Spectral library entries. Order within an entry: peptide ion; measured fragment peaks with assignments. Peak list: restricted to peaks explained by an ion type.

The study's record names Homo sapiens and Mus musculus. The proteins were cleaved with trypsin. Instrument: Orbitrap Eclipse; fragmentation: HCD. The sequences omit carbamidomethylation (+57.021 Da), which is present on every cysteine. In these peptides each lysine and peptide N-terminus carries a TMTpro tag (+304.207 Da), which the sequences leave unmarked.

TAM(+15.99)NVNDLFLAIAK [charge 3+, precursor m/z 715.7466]
- 120.081 = 25% (immonium F)
- 186.124 = 8% (int NV-CO)
- 214.119 = 8% (int NV)
- 230.077 = 13% (int ND)
- 233.165 = 11% (int LF-CO)
- 261.160 = 11% (int LF)
- 305.214 = 15% (intact tag)
- 329.146 = 7% (int VND)
- 343.161 = 8% (int NDL)
- 406.262 = 14% (b1)
- 443.189 = 7% (int NVND)
- 451.320 = 84% (y1)
- 477.299 = 38% (b2)
- 522.358 = 100% (y2)
- 560.336 = 7% (b3-CH4SO)
- 624.335 = 51% (b3)
- 635.442 = 42% (y3)
- 674.380 = 10% (b4-CH4SO)
- 706.479 = 37% (y4)
- 738.378 = 77% (b4)
- 773.447 = 7% (b5-CH4SO)
- 809.451 = 7% (a5)
- 819.563 = 14% (y5)
- 837.445 = 36% (b5)
- 951.490 = 8% (b6)
- 1002.517 = 19% (b7-CH4SO)
- 1066.516 = 57% (b7)
- 1179.600 = 23% (b8)
Estimated confidence: confident

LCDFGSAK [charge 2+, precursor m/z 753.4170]
- 120.081 = 9% (immonium F)
- 276.065 = 12% (int CD)
- 305.215 = 79% (intact tag)
- 390.304 = 42% (a1)
- 418.299 = 66% (b1)
- 423.134 = 5% (int CDF)
- 451.321 = 68% (y1)
- 522.358 = 24% (y2)
- 550.335 = 10% (a2)
- 578.330 = 20% (b2)
- 609.390 = 26% (y3)
- 666.412 = 34% (y4)
- 693.357 = 100% (b3)
- 812.430 = 18% (a4)
- 813.479 = 43% (y5)
- 840.424 = 24% (b4)
- 897.446 = 23% (b5)
- 928.506 = 13% (y6)
- 956.484 = 16% (a6)
- 966.466 = 9% (b6-H2O)
- 984.478 = 28% (b6)
- 1027.520 = 7% (a7)
- 1037.504 = 6% (b7-H2O)
- 1055.515 = 15% (b7)
- 1088.538 = 25% (y7)
Estimated confidence: confident